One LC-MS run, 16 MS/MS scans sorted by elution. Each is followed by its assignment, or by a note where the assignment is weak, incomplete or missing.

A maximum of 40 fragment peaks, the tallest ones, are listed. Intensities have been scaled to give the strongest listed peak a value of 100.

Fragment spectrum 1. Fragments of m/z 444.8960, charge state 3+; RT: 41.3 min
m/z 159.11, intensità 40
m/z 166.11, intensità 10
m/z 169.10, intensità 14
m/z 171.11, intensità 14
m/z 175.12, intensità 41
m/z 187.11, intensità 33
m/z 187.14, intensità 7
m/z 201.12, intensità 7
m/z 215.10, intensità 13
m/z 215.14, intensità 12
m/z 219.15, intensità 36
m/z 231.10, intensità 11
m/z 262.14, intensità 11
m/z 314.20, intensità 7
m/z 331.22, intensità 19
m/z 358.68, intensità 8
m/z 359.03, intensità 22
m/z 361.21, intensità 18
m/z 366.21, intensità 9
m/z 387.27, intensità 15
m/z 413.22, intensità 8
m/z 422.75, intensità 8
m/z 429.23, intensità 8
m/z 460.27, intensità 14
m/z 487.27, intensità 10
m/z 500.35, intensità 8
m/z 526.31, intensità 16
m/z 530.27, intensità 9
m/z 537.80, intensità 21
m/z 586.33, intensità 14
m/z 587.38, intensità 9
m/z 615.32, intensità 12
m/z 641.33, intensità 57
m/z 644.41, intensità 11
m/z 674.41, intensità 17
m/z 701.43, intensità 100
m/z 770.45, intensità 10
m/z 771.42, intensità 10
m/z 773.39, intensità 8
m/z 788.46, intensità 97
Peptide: C(cam)PTEIAITDRR as its M+1 isotope
P(correct): 99%
Other contenders: none close
Mods: carbamidomethylation on C1; Intensity explained: 18%; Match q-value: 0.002
Peak labels: 166.11 = y2++ | 175.12 = y1 | 331.22 = y2 | 366.21 = y6++ | 422.75 = y7++ | 487.27 = y8++ | 530.27 = y4-NH3 | 537.80 = y9++ | 586.33 = y10++

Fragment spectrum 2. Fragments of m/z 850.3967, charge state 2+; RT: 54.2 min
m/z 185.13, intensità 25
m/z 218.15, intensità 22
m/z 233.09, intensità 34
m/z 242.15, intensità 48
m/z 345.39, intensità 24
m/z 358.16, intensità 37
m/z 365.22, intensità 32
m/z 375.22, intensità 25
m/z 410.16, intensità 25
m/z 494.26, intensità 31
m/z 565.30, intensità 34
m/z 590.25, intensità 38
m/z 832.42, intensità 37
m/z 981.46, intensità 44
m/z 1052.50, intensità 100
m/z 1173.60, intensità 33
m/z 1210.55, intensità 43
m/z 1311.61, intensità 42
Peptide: LAGM(ox)TGTADTEAGE(me)FAK
P(correct): 65%
Other contenders: LAGM(ox)TGTAD(me)TEAGEFAK, 10%; LAGM(ox)TGTADTE(me)AGEFAK, 10%
Same sequence; the site is what is uncertain.
Peak labels (top candidate): 185.13 = b2 | 218.15 = y2 | 242.15 = b3 | 365.22 = y3 | 565.30 = y5 | 981.46 = y9 | 1052.50 = y10 | 1210.55 = y12 | 1311.61 = y13

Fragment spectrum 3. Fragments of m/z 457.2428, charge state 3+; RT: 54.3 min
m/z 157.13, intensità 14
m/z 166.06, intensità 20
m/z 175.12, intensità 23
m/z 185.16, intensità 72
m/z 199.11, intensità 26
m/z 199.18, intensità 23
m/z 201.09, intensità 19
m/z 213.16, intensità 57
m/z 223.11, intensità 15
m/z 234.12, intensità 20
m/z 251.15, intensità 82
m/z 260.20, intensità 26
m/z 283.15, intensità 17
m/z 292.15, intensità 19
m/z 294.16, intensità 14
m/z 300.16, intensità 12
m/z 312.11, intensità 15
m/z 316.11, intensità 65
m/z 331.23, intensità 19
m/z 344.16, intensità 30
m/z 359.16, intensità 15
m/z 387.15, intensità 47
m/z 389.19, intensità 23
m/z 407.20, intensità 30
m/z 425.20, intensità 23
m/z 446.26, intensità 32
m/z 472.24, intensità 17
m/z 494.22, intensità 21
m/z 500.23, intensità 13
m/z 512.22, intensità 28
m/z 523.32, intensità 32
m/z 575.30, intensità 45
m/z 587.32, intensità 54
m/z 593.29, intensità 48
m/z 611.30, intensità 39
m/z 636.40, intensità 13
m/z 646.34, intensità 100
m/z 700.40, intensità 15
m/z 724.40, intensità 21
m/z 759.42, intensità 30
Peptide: IHC(pam)SVLAEDAIK
P(correct): 90%
Other contenders: none close
Mods: propionamide on C3; Error: -0.4 ppm; Intensity explained: 63%; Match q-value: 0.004
Peak labels: 185.16 = internal VL-CO | 201.09 = internal AE | 213.16 = internal VL | 251.15 = b2 | 260.20 = y2 | 300.16 = internal DAI | 312.11 = internal HC(pam) | 316.11 = internal AED | 331.23 = y3 | 387.15 = internal AEDA | 425.20 = b3 | 446.26 = y4 | 494.22 = b4-H2O | 512.22 = b4 | 575.30 = y5 | 593.29 = b5-H2O | 611.30 = b5 | 646.34 = y6 | 759.42 = y7

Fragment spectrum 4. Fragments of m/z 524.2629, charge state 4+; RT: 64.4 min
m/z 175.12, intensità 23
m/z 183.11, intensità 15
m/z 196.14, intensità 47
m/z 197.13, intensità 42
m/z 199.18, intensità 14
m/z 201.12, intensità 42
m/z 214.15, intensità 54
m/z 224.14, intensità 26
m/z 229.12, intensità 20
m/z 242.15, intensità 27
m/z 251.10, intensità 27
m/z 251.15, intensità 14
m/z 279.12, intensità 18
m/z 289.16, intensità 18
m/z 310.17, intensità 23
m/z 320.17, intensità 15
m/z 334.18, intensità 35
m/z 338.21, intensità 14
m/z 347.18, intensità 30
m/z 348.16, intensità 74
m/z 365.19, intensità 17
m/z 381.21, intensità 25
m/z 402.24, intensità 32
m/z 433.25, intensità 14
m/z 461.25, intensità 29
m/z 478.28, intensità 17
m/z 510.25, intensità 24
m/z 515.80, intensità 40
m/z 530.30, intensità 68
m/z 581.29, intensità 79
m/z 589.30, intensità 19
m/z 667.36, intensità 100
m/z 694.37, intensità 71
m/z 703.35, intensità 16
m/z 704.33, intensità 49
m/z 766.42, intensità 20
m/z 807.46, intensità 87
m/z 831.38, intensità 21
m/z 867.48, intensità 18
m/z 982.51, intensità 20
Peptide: QVHLQDYDLDTVHQINR
P(correct): 99%
Other contenders: none close
Mods: none; Error: -3.1 ppm; Intensity explained: 56%; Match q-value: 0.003
Peak labels: 175.12 = y1 | 183.11 = internal TV-H2O | 201.12 = internal TV | 214.15 = internal LQ-CO | 229.12 = internal DL | 242.15 = internal LQ | 251.15 = internal HL | 289.16 = y2 | 334.18 = y5++ | 347.18 = b3-H2O | 348.16 = b3-NH3 | 365.19 = b3 | 402.24 = y3 | 461.25 = b4-NH3 | 478.28 = b4 | 530.30 = y4 | 589.30 = b5-NH3 | 667.36 = y5 | 703.35 = b6-H2O | 704.33 = b6-NH3 | 766.42 = y6 | 867.48 = y7 | 982.51 = y8

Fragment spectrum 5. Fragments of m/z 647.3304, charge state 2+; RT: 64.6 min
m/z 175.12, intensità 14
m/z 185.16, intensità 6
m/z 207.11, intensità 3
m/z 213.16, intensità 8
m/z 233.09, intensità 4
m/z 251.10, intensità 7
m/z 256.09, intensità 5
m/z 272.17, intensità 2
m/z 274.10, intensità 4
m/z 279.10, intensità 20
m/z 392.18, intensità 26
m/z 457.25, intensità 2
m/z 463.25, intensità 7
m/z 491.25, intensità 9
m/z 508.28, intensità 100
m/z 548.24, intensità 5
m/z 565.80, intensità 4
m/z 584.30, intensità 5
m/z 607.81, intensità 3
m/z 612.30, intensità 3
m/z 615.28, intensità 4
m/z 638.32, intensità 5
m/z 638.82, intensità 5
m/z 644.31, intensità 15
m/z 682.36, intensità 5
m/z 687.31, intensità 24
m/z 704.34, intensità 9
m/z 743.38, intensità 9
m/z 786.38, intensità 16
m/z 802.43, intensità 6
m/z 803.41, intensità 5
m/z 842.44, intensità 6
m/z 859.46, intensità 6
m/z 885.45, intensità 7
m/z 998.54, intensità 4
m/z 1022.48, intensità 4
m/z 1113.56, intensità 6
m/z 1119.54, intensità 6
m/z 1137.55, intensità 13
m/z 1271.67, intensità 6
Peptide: unassigned

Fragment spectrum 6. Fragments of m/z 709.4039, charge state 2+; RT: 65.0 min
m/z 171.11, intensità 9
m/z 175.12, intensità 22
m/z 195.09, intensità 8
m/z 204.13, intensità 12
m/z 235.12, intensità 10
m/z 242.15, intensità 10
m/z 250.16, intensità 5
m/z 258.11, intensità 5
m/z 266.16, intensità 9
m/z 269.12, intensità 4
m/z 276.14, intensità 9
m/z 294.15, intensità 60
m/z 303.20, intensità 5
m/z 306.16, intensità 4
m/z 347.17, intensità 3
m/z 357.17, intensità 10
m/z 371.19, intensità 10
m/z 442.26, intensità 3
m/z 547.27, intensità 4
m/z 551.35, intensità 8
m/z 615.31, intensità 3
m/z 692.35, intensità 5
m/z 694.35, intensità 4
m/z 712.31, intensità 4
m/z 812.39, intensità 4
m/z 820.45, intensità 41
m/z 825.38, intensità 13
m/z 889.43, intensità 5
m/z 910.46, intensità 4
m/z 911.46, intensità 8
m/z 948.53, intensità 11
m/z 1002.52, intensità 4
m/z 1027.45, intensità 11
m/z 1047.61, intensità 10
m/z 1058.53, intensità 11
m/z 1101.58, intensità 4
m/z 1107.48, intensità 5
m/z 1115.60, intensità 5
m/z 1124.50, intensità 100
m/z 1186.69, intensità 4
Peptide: IGAEVKPGDILVGK with a sodium ion in place of a proton (+21.982 Da); the site is not settled
P(correct): 90%
Other contenders: none close
Peak labels: 171.11 = b2 | 204.13 = y2 | 242.15 = b3 | 258.11 = internal GAE | 303.20 = y3 | 357.17 = internal GAEV | 371.19 = b4 | 820.45 = y8 | 889.43 = b9 | 948.53 = y9 | 1002.52 = b10 | 1047.61 = y10 | 1115.60 = b11

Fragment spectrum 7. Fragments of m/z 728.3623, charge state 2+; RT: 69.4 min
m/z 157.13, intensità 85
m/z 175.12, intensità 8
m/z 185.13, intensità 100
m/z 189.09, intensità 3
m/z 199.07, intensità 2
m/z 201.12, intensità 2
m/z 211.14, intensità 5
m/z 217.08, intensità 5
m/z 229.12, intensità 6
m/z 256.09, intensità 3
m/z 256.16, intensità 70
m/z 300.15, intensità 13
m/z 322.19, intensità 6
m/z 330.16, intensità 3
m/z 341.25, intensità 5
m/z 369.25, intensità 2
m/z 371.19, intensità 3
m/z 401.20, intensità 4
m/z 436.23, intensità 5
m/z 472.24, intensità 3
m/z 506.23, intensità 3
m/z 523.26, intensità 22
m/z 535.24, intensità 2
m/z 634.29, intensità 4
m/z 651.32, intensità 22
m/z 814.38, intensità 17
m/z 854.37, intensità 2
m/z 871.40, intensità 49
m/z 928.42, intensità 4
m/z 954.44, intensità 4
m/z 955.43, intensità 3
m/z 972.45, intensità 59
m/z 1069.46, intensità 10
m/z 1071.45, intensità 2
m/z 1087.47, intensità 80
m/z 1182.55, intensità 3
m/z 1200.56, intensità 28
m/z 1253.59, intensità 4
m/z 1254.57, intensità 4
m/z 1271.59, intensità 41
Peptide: no reliable match

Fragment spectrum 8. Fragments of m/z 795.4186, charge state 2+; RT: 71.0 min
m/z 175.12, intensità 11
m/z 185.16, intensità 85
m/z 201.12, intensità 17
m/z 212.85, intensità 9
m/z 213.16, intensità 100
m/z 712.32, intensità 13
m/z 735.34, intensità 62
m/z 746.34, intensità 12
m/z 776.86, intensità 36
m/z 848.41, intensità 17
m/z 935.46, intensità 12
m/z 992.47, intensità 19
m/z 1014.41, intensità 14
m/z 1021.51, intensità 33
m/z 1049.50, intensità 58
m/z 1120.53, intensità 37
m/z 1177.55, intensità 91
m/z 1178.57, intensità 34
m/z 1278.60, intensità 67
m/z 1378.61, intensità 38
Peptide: VLVTGAGGSIGSE(me)LC(cam)R
P(correct): 85%
Other contenders: none close
Mods: methylation on E13 and carbamidomethylation on C15; Error: -1.0 ppm; Intensity explained: 73%
Peak labels: 175.12 = y1 | 185.16 = a2 | 201.12 = internal VT | 213.16 = b2 | 735.34 = y6 | 935.46 = y8 | 992.47 = y9 | 1049.50 = y10 | 1120.53 = y11 | 1177.55 = y12 | 1278.60 = y13

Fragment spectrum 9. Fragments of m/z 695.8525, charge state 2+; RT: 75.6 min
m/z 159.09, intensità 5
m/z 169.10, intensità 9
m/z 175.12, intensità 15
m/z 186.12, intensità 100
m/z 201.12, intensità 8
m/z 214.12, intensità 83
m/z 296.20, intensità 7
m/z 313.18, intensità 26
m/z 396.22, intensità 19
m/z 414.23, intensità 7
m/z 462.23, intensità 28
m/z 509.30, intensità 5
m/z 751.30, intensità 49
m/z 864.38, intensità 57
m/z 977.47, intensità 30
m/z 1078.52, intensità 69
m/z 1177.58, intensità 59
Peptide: unknown

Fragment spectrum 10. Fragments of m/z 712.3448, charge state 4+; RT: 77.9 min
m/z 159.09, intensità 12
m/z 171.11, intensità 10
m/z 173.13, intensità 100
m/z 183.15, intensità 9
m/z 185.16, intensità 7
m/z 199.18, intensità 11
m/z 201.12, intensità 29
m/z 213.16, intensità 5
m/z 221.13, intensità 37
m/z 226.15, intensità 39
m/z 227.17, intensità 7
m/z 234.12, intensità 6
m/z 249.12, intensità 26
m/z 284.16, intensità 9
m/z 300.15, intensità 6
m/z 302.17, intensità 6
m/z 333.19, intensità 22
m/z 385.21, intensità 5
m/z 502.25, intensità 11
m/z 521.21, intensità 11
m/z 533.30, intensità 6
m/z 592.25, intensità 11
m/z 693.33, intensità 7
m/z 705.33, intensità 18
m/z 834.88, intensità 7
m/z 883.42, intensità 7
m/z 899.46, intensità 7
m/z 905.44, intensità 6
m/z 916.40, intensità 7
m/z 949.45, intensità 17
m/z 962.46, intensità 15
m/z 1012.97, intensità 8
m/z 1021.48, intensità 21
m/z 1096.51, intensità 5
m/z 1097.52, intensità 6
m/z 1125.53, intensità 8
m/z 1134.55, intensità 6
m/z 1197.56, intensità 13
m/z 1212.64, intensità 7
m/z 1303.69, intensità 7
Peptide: unassigned

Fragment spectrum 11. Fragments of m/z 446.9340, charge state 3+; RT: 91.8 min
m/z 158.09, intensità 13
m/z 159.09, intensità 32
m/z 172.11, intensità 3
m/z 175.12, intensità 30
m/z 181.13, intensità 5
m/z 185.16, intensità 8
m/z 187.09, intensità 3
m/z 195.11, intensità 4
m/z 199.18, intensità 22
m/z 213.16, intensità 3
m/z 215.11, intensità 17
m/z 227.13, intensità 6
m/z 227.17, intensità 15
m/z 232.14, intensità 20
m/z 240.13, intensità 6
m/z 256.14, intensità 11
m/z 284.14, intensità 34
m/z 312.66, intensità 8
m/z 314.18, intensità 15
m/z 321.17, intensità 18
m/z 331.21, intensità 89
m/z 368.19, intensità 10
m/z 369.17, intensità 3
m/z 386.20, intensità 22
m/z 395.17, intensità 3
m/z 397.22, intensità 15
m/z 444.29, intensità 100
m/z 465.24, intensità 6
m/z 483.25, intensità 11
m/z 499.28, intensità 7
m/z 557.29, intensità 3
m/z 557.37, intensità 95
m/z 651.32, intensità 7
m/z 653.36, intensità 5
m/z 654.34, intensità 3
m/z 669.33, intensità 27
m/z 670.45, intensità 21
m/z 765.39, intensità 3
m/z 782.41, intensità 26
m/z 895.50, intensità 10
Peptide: KE(me)NPWLLIVGR
P(correct): 60%
Other contenders: K(me)ENPWLLIVGR, 25%
Same sequence; the site is what is uncertain.
Peak labels (top candidate): 158.09 = y1-NH3 | 159.09 = Imm-W | 175.12 = y1 | 185.16 = internal IV-CO | 199.18 = internal LL-CO | 213.16 = internal IV | 215.11 = y2-NH3 | 227.17 = internal LL | 232.14 = y2 | 256.14 = internal PW-CO | 284.14 = internal PW | 314.18 = y3-NH3 | 331.21 = y3 | 368.19 = b3-H2O | 369.17 = b3-NH3 | 386.20 = b3 | 397.22 = internal PWL | 444.29 = y4 | 465.24 = b4-H2O | 483.25 = b4 | 557.37 = y5 | 651.32 = b5-H2O | 669.33 = b5 | 670.45 = y6 | 765.39 = b6-NH3 | 782.41 = b6 | 895.50 = b7

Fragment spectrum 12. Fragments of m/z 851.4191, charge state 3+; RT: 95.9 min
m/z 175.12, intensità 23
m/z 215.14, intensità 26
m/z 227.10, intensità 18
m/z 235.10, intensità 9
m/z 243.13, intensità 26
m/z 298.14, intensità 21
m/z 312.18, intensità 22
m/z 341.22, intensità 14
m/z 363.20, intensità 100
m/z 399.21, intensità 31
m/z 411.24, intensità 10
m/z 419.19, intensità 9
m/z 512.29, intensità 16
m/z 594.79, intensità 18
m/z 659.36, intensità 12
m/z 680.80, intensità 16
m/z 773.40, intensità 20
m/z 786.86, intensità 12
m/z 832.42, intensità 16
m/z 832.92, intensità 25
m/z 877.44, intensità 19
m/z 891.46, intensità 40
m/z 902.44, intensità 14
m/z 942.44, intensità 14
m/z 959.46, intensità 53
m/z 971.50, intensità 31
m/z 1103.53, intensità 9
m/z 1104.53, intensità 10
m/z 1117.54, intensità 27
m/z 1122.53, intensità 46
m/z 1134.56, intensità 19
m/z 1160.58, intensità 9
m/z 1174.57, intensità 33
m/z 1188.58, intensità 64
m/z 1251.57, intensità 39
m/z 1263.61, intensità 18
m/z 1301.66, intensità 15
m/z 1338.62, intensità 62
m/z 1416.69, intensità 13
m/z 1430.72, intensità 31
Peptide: LESYRVE(me)PEAIEYGENFISHR
P(correct): 35%
Other contenders: LESYR(me)VEPEAIEYGENFISHR, 30%; LESYRVEPE(me)AIEYGENFISHR, 15%
Same sequence; the site is what is uncertain.
Peak labels (top candidate): 175.12 = y1 | 215.14 = a2 | 227.10 = internal PE | 243.13 = b2 | 298.14 = internal PEA | 312.18 = y2 | 399.21 = y3 | 512.29 = y4 | 594.79 = b10++ | 659.36 = y5 | 773.40 = y6 | 891.46 = b7 | 902.44 = y7 | 942.44 = y8-NH3 | 959.46 = y8 | 1103.53 = y18-NH3++ | 1117.54 = b9 | 1122.53 = y9 | 1188.58 = b10 | 1251.57 = y10 | 1301.66 = b11 | 1430.72 = b12

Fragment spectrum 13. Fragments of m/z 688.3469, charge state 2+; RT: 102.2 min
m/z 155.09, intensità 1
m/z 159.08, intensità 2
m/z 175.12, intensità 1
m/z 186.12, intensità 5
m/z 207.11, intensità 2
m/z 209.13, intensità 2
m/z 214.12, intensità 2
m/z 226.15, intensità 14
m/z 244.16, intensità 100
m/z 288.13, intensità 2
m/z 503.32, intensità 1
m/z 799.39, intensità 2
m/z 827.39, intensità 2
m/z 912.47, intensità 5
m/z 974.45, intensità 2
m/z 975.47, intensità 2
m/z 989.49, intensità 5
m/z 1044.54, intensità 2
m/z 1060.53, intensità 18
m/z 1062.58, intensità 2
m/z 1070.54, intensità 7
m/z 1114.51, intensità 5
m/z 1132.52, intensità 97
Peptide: ASFSAISLAFDPK and a sodium ion in place of a proton (+21.982 Da), position not fixed by the fragments
P(correct): 40%
Other contenders: none close
Peak labels: 159.08 = b2 | 226.15 = y2-H2O | 244.16 = y2 | 288.13 = b3-H2O | 799.39 = y7 | 912.47 = y8 | 1070.54 = y10 | 1114.51 = b11-H2O | 1132.52 = b11

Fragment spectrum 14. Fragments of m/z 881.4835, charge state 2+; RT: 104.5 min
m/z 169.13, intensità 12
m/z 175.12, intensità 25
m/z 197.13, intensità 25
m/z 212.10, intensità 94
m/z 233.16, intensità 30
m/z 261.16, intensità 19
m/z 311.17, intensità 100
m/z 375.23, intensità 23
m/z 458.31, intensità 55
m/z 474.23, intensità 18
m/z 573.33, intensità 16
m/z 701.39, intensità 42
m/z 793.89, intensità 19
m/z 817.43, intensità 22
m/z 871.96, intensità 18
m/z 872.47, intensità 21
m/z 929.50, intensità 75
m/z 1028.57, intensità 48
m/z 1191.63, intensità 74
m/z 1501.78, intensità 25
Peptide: FIPNVYVIDQQ(deam)GVIR
P(correct): 70%
Other contenders: FIPNVYVIDQ(deam)QGVIR, 20%
Same sequence; the site is what is uncertain.
Peak labels (top candidate): 175.12 = y1 | 212.10 = internal PN | 233.16 = a2 | 261.16 = b2 | 311.17 = internal PNV | 474.23 = internal PNVY | 573.33 = y5 | 701.39 = y6 | 872.47 = parent-H2O++ | 929.50 = y8 | 1028.57 = y9 | 1191.63 = y10 | 1501.78 = y13

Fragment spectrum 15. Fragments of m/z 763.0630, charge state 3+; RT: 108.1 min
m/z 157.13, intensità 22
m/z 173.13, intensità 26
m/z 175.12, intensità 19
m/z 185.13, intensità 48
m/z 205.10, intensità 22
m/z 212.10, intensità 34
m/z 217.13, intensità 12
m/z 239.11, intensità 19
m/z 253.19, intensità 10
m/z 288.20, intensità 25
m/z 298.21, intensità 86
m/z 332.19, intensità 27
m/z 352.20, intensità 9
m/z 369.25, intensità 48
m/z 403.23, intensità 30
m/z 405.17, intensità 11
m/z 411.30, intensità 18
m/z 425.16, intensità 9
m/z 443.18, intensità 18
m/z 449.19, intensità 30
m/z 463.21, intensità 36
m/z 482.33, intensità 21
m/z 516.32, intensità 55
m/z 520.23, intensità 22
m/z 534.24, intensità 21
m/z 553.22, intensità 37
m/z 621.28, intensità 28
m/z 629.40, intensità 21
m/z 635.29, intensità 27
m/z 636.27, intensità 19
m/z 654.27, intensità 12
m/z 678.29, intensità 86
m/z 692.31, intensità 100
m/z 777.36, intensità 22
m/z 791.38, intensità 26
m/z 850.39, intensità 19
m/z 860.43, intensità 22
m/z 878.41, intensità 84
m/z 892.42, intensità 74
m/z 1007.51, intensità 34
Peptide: LAIIAFPNPEDTITVGTAGC(pam)GR
P(correct): 70%
Other contenders: none close
Peak labels: 157.13 = a2 | 175.12 = y1 | 185.13 = b2 | 212.10 = internal PN | 298.21 = b3 | 332.19 = internal IAF | 369.25 = internal AIIA | 411.30 = b4 | 443.18 = internal PEDT | 463.21 = y4 | 482.33 = b5 | 534.24 = y5 | 553.22 = internal PNPED | 629.40 = b6 | 635.29 = y6 | 654.27 = internal PNPEDT | 692.31 = y7 | 791.38 = y8 | 892.42 = y9

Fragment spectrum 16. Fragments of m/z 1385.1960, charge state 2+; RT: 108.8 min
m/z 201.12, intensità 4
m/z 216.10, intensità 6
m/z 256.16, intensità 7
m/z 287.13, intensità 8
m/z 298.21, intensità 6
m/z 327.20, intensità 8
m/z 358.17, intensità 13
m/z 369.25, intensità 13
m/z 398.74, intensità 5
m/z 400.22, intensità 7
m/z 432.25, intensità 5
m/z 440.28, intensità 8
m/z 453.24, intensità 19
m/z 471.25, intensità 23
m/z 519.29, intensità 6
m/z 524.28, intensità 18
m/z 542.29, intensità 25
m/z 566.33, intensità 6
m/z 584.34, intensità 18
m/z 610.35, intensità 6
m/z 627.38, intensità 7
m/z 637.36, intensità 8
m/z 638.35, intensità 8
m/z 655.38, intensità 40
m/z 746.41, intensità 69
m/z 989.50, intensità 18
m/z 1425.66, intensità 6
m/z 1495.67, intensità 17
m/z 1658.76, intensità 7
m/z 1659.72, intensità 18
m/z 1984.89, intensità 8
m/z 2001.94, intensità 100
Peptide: LAISQAAIPFVYGNYGDQN(deam)GVASGLSR
P(correct): 90%
Other contenders: none close
Mods: deamidation on N19; Error: +0.2 ppm; Intensity explained: 70%
Peak labels: 201.12 = internal IS | 216.10 = internal SQ | 256.16 = internal AAI | 287.13 = internal SQA | 298.21 = b3 | 358.17 = internal SQAA | 400.22 = internal AISQ | 432.25 = y4 | 519.29 = y5 | 566.33 = b6-H2O | 584.34 = b6 | 637.36 = b7-H2O | 638.35 = b7-NH3 | 655.38 = b7 | 746.41 = y8 | 989.50 = y10 | 1495.67 = y15 | 1658.76 = y16 | 1984.89 = y19-NH3 | 2001.94 = y19

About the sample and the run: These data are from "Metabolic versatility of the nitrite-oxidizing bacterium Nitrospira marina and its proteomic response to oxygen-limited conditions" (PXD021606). Derived from Nitrospira marina Nb-295. Nitrospira marina Nb-295 genome was analysed and its physiology tested; the proteome was compared between cultures grown at atmospheric O2 (~200 µM) and O2-limiting conditions (~5.6 µM). Cells were harvested in exponential growth from replicate cultures of each treatment and analysed by shotgun proteomics with spectral counting. Conditions of this sample: strain: Nb-295; material: cells. Protein digestion was performed with trypsin. The measurements were made on Q Exactive.